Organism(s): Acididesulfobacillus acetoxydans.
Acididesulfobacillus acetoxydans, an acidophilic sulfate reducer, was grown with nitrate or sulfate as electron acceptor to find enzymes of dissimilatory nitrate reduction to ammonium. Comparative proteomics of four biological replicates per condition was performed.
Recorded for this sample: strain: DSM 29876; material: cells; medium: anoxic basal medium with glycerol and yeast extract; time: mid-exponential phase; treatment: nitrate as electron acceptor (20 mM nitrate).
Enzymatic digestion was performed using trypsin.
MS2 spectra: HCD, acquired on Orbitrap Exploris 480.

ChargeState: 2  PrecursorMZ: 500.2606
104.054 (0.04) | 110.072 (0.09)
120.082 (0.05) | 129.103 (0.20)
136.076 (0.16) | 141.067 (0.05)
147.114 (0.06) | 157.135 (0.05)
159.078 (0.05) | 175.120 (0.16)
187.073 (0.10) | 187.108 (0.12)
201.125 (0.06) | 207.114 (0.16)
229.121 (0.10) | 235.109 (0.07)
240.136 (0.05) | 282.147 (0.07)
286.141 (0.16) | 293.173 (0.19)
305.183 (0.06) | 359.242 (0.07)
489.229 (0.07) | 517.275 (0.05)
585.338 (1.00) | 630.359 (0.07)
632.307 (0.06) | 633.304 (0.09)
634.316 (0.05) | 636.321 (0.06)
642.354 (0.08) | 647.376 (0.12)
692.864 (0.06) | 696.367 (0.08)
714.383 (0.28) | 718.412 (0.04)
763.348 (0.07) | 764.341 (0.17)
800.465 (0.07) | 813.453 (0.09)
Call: ADVEPEALR
Assignment confidence: 99%
Molecular formula: C42H70N12O16
Theoretical neutral mass: 998.5033 Da
Mass error: +3.4 ppm
Bond coverage: 5 of 8
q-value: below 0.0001
Source protein: DNA-directed DNA polymerase (DEACI_0489, A0A8S0Y1R6)
Protein positions: 198-206
Species: Acididesulfobacillus acetoxydans
Residues the ladder does not order: A1-D2, P5-E6, A7-L8
Ion assignments: 175.120 -> y1, 359.242 -> y3, 585.338 -> y5, 293.173 -> y5(2+), 714.383 -> y6, 813.453 -> y7, 187.073 -> b2, 286.141 -> b3, 696.367 -> y6-18, 159.078 -> a2, 201.125 -> internal VE-28, 229.121 -> internal VE